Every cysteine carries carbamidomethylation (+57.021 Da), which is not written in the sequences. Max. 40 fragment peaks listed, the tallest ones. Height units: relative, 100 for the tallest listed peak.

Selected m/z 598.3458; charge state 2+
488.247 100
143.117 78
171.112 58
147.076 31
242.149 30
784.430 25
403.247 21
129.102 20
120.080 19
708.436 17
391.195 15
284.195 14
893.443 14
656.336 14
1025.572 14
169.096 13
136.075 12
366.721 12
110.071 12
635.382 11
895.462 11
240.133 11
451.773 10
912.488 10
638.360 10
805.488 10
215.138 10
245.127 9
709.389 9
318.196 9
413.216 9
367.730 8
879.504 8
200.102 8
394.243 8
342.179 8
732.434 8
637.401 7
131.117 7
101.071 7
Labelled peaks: 147.076 is y2 +AG, 391.195 is y4 +PF, 488.247 is y5 +P, 656.336 is y7 +PA, 784.430 is y8 +K, 912.488 is y9 +Q, 1025.572 is y10 +I, 171.112 is b2 +AV, 284.195 is b3 +I, 637.401 is b6 +QKP, 708.436 is b7 +A, 805.488 is b8 +P, 403.247 is b8^2, 451.773 is b9^2 +P, 895.462 is y9-NH3, 394.243 is b4-H2O, 143.117 is a2, 169.096 is PA internal, 242.149 is IQ internal, 245.127 is PF internal, 342.179 is PPF internal, 413.216 is APPF internal, 101.071 is Imm-Q, 120.080 is Imm-F
Peptide candidates:
1) AVIQKPAPPFAG - 99%
Modified residues: none | Chemical formula: C57H90N14O14 | Calculated mass: 1194.6761 Da | Cleavages seen: 9 of 11 | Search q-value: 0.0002 | Protein: thioredoxin-dependent peroxiredoxin (LOC116290923, A0A6P8HMN3) | Protein positions: 51-62 | Neutral mass: 1194.677 Da | Peptide ends: one end was not made by the enzyme

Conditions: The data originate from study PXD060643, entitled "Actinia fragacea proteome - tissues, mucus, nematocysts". The specimen is from Actinia fragacea. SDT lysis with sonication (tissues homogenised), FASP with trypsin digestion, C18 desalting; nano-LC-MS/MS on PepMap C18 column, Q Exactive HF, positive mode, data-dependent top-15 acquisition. Conditions of this sample: extract: SDT buffer protein extract, trypsin digest. Enzymatic digestion was performed using trypsin. MS used: Q Exactive HF.